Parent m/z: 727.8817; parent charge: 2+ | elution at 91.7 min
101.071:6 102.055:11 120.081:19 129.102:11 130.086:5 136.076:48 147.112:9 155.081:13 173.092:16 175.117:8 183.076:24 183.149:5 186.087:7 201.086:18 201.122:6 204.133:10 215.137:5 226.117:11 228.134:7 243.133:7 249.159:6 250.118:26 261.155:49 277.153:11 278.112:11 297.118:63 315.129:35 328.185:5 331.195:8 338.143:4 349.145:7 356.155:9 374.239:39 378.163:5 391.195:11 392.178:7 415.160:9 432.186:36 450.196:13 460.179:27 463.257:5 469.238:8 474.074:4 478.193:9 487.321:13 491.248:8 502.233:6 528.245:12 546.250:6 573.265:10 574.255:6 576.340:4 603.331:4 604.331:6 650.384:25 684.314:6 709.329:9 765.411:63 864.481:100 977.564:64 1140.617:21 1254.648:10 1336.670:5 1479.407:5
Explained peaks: a1 (102.055), y1-H2O (129.102), y1-NH3 (130.086), immonium Y (136.076), y1 (147.112), a2 (173.092), b2-H2O (183.076), internal AN (186.087), b2 (201.086), y2 (204.133), internal LGG (228.134), internal YL-CO (249.159), internal NY-CO (250.118), y3 (261.155), internal YL (277.153), internal NY (278.112), b3-H2O (297.118), b3 (315.129), internal LVD (328.185), y4 (374.239), internal VDY (378.163), internal NYL (391.195), internal DYI (392.178), a4 (450.196), b4-H2O (460.179), b4 (478.193), y5 (487.321), internal YLVD (491.248), b5-H2O (573.265), y6 (650.384), y7 (765.411), y8 (864.481), y9 (977.564), y10 (1140.617)
Matches: {"EANYLVDYILGGK": "99%"}
PTMs: none | Molecular formula: C67H103N15O21 | Error: +2.4 ppm | Matched intensity: 76% | Bonds covered: 11 of 12 | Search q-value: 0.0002 | Precursor neutral mass: 1453.749 Da | Order not shown by the fragments: E1-A2

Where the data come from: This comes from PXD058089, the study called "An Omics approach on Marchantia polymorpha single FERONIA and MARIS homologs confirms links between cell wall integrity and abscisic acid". The biological material was derived from Marchantia polymorpha. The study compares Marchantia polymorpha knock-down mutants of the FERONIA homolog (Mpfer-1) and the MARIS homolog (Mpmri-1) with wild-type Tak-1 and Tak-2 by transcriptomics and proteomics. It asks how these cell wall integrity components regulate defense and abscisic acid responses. Experimental condition: run type: fraction series; material: thallus with rhizoids; pooled conditions: Tak-1, Tak-2, Mpfer-1, Mpmri-1; extract: strong cation exchange fractionation; fraction: SCX fraction 6. Cleavage enzyme: trypsin. Note that the data were acquired on Q Exactive Plus with HCD fragmentation.